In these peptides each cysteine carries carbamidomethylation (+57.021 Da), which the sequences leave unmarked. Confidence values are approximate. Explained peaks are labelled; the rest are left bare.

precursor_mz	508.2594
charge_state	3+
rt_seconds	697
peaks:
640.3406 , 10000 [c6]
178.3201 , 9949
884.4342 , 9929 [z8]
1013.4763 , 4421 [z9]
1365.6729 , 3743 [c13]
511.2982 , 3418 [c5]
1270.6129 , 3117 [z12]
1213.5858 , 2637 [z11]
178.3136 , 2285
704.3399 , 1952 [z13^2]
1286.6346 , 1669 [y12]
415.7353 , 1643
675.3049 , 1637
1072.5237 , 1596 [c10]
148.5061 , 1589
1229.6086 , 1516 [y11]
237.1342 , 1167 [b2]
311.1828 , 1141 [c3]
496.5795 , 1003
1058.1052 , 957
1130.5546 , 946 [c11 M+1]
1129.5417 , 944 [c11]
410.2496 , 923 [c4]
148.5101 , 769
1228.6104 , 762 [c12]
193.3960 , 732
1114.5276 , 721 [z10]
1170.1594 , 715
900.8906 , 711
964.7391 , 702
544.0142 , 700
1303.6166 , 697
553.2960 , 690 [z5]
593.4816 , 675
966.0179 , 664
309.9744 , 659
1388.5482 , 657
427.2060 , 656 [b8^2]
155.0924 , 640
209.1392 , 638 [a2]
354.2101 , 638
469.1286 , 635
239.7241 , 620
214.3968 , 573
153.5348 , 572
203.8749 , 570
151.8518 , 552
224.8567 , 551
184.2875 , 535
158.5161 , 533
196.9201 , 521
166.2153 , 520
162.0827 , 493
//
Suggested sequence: VHGVTEETTTGVHR 0.99
Theoretical neutral mass: 1521.7536 Da | Intensity explained: 60% | Bonds covered: 12 of 13 | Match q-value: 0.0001 | Stretches of unproven order: E7-T8

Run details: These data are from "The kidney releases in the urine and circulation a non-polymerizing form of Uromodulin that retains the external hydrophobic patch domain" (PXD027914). Proteins were proteolysed with trypsin. For these spectra the fragmentation method was EThcD.